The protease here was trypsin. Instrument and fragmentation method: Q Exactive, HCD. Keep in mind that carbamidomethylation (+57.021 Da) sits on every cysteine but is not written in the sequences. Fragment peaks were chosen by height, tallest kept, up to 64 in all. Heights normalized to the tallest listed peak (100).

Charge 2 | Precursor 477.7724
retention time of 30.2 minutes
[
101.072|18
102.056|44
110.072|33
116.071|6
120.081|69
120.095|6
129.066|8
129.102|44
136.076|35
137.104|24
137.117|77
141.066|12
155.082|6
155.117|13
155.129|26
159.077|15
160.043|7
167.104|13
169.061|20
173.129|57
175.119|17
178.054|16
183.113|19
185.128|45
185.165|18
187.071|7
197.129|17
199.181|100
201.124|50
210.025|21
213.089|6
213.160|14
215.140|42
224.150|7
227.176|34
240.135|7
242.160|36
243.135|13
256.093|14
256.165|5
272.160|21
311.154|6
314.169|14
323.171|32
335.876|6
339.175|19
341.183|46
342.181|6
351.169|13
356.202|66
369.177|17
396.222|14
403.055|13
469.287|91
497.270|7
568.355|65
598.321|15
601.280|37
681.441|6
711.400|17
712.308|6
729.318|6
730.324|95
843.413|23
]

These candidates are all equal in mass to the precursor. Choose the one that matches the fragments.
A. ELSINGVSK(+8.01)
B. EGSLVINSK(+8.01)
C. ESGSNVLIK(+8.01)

Which one? B, EGSLVINSK(+8.01).

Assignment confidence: near certain
Assigned peaks: 102.056: a1 | 137.117: y1-H2O | 155.129: y1 | 159.077: a2 | 169.061: b2-H2O | 187.071: b2 | 224.150: y2-H2O | 242.160: y2 | 256.093: b3-H2O | 339.175: y3-NH3 | 356.202: y3 | 369.177: b4-H2O | 469.287: y4 | 568.355: y5 | 681.441: y6